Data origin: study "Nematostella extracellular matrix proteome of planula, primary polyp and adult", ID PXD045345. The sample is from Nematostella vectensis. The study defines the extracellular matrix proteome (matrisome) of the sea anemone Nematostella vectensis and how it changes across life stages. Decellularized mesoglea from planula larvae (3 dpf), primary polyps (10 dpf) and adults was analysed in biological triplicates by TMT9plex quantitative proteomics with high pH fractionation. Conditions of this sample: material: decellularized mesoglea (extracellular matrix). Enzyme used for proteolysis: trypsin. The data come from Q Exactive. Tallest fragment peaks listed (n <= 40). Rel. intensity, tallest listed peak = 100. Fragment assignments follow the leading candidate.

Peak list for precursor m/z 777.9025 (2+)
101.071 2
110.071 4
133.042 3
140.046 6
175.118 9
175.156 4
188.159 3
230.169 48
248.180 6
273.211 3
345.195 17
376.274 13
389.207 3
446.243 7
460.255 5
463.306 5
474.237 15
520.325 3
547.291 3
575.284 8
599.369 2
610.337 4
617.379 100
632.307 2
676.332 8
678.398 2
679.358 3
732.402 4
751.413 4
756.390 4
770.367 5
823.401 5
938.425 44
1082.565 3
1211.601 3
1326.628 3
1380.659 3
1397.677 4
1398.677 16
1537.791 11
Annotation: y1 (376.27); y2 (463.31); y3 (520.33); y4 (617.38); y5 (732.40); b1 (345.20); b2 (474.24); b3 (575.28); b4 (676.33); b5 (823.40); b6 (938.43); y4-18 (599.37); a2 (446.24); a3 (547.29); whole tag (230.17)
Best hit: [TMT6plex]-DETTFDPGSK[TMT6plex]
Assignment confidence: secure, 99%
Modifications: a TMT 6/10/11-plex tag on the N-terminus and a TMT 6/10/11-plex tag on K10
Theoretical neutral mass: 1553.7979 Da
Mass error: -4.8 ppm
Explained intensity: 71%
From protein: Angiotensin-converting enzyme (NEMVEDRAFT_v1g190941, A7SKY7)
Location: 373-382
Organism: Nematostella vectensis
Observed mass: 1553.790 Da
Stretches of unproven order: none